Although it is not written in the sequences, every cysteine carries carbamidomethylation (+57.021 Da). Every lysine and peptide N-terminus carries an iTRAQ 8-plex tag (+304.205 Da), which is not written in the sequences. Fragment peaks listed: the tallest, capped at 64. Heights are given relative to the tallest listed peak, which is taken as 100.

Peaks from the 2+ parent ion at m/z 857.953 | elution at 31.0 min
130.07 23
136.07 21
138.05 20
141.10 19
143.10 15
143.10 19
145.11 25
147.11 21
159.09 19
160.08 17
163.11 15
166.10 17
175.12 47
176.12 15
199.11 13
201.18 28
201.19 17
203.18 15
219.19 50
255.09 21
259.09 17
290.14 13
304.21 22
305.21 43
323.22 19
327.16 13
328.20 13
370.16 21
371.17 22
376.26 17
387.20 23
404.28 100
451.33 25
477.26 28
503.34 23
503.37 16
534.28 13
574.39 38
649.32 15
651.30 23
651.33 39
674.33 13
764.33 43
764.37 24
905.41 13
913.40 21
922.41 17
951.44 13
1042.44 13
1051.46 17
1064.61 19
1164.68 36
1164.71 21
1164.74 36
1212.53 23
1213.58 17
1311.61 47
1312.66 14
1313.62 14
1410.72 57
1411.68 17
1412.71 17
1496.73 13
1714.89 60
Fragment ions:
- 175.12: y1
- 290.14: y2
- 305.21: whole tag
- 387.20: y3
- 404.28: b1
- 503.34: b2
- 574.39: b3
- 913.40: y7
- 1042.44: y8
- 1064.61: b7
- 1212.53: y10
- 1311.61: y11
- 1714.89: prec
First choice: VVAVEFDTYPN(deam)R (99%)
Formula: C71[13C]7H119N18[15N]O24
Theoretical neutral mass: 1713.8881 Da
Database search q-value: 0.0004
Residues the ladder does not order: F6-D7, T8-Y9

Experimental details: The specimen is from Arachis hypogaea. Sample details: run type: fraction series; material: shell; extract: high-pH reversed-phase peptide fraction; itraq channels: mixed treatment conditions. Digest: trypsin. Which instrument? TripleTOF 5600.